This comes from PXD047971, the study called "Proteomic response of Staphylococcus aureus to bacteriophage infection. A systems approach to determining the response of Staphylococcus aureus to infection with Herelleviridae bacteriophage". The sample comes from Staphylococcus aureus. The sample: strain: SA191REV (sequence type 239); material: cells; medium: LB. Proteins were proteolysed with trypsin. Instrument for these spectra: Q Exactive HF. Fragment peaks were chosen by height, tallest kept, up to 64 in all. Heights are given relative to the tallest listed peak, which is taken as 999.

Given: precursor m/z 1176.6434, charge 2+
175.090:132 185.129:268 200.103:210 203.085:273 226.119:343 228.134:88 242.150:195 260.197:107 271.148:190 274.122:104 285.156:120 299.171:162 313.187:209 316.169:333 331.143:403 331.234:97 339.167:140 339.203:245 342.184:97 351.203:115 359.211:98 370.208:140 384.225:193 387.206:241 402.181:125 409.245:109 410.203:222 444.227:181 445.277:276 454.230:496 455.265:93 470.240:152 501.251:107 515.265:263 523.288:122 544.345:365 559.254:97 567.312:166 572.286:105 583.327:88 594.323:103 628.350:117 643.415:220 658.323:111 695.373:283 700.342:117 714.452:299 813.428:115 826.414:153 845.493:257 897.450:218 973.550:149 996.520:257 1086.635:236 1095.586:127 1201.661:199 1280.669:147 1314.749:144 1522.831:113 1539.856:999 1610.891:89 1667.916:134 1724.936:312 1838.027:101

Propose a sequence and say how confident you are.
* LAMAQLGGAPQLDLQMAVVNALK (prob. 0.99)

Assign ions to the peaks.
y2 260.20; y3 331.23; y4 445.28; y5 544.35; y6 643.42; y7 714.45; y8 845.49; y9 973.55; y10 1086.64; y11 1201.66; y12 1314.75; y14 1539.86; y15 1610.89; y16 1667.92; y17 1724.94; y18 1838.03; b2 185.13; b3 316.17; b4 387.21; b5 515.27; b6 628.35; b9 813.43; y14-NH3 1522.83; a4 359.21; int. AM-CO 175.09; int. AQ 200.10; int. AM 203.09; int. PQ 226.12; int. LGG 228.13; int. QL 242.15; int. AMA 274.12; int. VNA 285.16; int. QLG 299.17; int. AQL 313.19; int. MAQ 331.14; int. PQL 339.20; int. AQLG 370.21; int. AVVN 384.23; int. AMAQ 402.18; int. MAQL 444.23; int. PQLD 454.23; int. PQLDL 567.31; int. PQLDLQ 695.37

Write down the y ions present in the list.
y2, y3, y4, y5, y6, y7, y8, y9, y10, y11, y12, y14, y15, y16, y17 and y18.